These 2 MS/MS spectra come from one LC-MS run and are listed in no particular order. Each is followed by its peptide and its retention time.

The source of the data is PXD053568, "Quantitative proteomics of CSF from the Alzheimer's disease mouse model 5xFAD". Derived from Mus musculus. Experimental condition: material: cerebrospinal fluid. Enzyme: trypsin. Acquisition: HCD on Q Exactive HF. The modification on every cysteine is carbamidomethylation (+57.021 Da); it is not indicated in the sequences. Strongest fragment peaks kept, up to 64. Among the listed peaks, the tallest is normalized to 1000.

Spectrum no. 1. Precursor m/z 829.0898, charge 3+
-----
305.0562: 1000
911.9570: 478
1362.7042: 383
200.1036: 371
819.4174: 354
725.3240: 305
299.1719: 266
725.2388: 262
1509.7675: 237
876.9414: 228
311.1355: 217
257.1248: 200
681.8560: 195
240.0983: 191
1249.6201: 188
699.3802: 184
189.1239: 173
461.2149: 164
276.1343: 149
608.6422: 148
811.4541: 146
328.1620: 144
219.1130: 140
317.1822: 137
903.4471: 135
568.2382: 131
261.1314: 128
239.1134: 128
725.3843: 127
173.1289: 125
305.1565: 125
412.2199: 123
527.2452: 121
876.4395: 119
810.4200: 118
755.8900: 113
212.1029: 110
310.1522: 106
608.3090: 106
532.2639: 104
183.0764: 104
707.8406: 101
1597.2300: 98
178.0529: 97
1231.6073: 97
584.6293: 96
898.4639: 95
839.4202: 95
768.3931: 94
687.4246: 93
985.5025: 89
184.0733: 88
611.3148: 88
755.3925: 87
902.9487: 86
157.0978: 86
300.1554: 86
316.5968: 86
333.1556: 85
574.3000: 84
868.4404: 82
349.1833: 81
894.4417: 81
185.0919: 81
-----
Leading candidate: SPNIDQLASHSVLFQNAFAQQAV (confidence 99%)
Peak labels: [(157.0978, "a2"), (185.0919, "b2"), (189.1239, "y2"), (299.1719, "y3-H2O"), (300.1554, "y3-NH3"), (317.1822, "y3"), (328.1620, "internal AQQ"), (333.1556, "internal NAF"), (412.2199, "b4"), (461.2149, "internal FQNA"), (527.2452, "b5"), (532.2639, "b10^2"), (681.8560, "b13^2"), (755.3925, "b14^2"), (755.8900, "b14^2 M+1"), (768.3931, "b7"), (810.4200, "b15-H2O^2"), (819.4174, "b15^2"), (839.4202, "b8"), (876.4395, "b16^2"), (876.9414, "b16^2 M+1"), (902.9487, "b17-H2O^2"), (903.4471, "b17-NH3^2"), (911.9570, "b17^2"), (985.5025, "b18^2"), (1231.6073, "b12-H2O"), (1249.6201, "b12"), (1362.7042, "b13"), (1509.7675, "b14")]
Elution time: 106.7 minutes

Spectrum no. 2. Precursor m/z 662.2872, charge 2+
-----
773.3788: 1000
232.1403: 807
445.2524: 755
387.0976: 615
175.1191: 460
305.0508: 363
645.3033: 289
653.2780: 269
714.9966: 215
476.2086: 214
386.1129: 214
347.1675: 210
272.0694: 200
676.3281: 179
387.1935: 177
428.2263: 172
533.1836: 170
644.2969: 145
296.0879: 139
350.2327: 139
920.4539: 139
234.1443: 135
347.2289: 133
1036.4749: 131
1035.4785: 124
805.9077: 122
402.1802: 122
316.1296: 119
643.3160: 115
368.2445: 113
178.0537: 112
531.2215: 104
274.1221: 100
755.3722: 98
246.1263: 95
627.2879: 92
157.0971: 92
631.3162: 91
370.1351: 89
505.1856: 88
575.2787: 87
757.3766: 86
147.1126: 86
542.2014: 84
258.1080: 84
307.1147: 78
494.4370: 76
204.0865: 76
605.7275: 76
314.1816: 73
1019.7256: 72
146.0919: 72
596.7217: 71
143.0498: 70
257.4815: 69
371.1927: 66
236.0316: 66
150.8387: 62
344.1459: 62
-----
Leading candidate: QCDFPTVEN[+0.9840]GR (confidence 99%)
Peak labels: [(175.1191, "y1"), (232.1403, "y2"), (272.0694, "b2-NH3"), (344.1459, "internal VEN[+0.9840]"), (347.1675, "y3"), (386.1129, "b3-H2O"), (387.0976, "b3-NH3"), (387.1935, "y7^2"), (476.2086, "y4"), (533.1836, "b4-H2O"), (575.2787, "y5"), (653.2780, "prec-H2O^2"), (676.3281, "y6"), (755.3722, "y7-H2O"), (773.3788, "y7"), (920.4539, "y8"), (1035.4785, "y9"), (1036.4749, "y9 M+1")]
Elution time: 46.9 minutes